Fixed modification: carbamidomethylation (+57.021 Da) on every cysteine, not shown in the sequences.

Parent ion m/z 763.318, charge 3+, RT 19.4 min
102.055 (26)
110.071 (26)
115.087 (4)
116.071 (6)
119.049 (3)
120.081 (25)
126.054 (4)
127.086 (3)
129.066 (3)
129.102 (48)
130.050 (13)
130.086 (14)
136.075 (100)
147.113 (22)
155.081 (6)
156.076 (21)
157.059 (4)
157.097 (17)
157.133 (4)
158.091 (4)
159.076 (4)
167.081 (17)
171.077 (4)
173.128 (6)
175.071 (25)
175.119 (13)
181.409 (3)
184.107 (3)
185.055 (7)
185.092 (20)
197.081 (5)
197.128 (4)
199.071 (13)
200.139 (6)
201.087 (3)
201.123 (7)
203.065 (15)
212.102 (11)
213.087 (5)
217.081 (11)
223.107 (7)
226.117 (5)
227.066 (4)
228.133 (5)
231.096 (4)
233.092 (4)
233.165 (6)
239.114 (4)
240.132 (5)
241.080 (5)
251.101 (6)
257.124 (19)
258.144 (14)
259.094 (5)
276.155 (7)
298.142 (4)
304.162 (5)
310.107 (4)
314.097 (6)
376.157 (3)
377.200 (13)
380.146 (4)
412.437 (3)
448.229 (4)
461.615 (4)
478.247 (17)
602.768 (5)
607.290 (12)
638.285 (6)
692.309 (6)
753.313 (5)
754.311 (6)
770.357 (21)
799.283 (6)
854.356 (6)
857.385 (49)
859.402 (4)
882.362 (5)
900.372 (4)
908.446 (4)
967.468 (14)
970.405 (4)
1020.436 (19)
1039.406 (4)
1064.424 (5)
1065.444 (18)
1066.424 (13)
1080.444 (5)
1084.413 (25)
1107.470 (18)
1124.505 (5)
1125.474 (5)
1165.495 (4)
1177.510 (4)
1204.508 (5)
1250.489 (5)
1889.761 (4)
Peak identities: {"147.113": "y(1)+ +K", "276.155": "y(2)+ +E", "377.200": "y(3)+ +T", "478.247": "y(4)+ +T", "607.290": "y(5)+ +E", "770.357": "y(6)+ +Y", "857.385": "y(7)+ +S", "1020.436": "y(8)+ +Y", "1107.470": "y(9)+ +S", "602.768": "y(10)++ +P", "203.065": "b(2)+ +DS", "799.283": "b(8)+", "1084.413": "b(11)+ +LGD", "129.102": "y(1)-H2O+", "130.086": "y(1)-NH3+", "258.144": "y(2)-H2O+", "970.405": "y(18)-NH3++", "185.055": "b(2)-H2O+", "314.097": "b(3)-H2O+", "1066.424": "b(11)-H2O+", "1250.489": "b(13)-H2O+", "175.071": "a(2)+", "157.097": "PS-CO internal", "167.081": "PS-H2O internal", "185.092": "PS internal", "199.071": "SE-H2O internal", "213.087": "DP internal", "217.081": "SE internal", "223.107": "SY-CO internal", "231.096": "ET internal", "233.092": "SY-H2O internal", "239.114": "HT internal", "251.101": "SY internal", "380.146": "SYE internal", "102.055": "immonium E", "110.071": "immonium H", "136.075": "immonium Y"}
Best match: DSEDGGHTLGDPSYSYETTEK [0.99]
From protein: Microtubule-associated protein 1B (MAP1B, P46821) | Protein's organism: Homo sapiens | Neutral mass: 2286.932 Da | Order not fixed by the main ion series: D1-S2, E3-T8, L9-D11

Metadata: Biological source: Homo sapiens. Recorded for this sample: run type: fraction series; material: post-mortem brain tissue; clinical group: dementia; fraction: ERLIC fraction 17. These are HCD spectra.